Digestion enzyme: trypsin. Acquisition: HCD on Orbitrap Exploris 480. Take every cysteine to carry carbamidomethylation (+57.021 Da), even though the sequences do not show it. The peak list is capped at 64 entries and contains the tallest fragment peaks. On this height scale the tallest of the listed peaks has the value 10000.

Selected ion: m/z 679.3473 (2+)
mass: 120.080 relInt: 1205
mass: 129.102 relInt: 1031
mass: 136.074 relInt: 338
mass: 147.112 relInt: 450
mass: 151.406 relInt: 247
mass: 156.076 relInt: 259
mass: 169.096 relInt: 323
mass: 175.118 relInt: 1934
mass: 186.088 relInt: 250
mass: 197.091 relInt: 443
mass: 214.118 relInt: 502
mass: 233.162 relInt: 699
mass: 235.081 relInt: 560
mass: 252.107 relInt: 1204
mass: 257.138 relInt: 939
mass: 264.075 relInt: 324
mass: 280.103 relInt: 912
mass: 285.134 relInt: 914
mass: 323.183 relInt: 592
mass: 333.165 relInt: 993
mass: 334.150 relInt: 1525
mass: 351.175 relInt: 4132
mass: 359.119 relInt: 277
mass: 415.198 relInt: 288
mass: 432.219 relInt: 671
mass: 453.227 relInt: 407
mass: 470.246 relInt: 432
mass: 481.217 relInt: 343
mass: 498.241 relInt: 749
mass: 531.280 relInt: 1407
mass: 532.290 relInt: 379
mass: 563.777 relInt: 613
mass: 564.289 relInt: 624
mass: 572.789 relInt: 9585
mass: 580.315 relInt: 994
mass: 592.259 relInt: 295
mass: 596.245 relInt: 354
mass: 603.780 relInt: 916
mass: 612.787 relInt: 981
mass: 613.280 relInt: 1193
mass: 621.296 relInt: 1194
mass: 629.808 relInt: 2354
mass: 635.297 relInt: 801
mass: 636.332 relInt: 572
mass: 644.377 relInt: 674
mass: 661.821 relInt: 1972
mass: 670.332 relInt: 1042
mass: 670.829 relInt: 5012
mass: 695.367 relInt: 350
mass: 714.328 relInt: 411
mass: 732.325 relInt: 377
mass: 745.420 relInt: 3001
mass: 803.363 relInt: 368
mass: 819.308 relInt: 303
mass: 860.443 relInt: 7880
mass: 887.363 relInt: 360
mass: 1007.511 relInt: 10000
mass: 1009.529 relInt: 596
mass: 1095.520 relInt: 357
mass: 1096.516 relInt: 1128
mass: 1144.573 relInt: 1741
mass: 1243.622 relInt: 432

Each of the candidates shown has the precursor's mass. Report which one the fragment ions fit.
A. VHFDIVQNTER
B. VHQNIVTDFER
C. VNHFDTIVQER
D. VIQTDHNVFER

The answer is C, VNHFDTIVQER.

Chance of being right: 0.99
Labelled peaks: 120.080: imm. F, 175.118: y1, 197.091: b2-17, 214.118: b2, 252.107: int. NH, 257.138: int. HF-28, 285.134: int. HF, 323.183: a3, 333.165: b3-18, 334.150: b3-17, 351.175: b3, 415.198: y3-17, 432.219: y3, 470.246: a4, 481.217: b4-17, 498.241: b4, 531.280: y4, 563.777: y9-18^2, 572.789: y9^2, 596.245: b5-17, 613.280: b5, 621.296: y10-17^2, 629.808: y10^2, 644.377: y5, 670.332: precursor-18^2, 670.829: precursor-17^2, 714.328: b6, 745.420: y6, 860.443: y7, 1007.511: y8, 1144.573: y9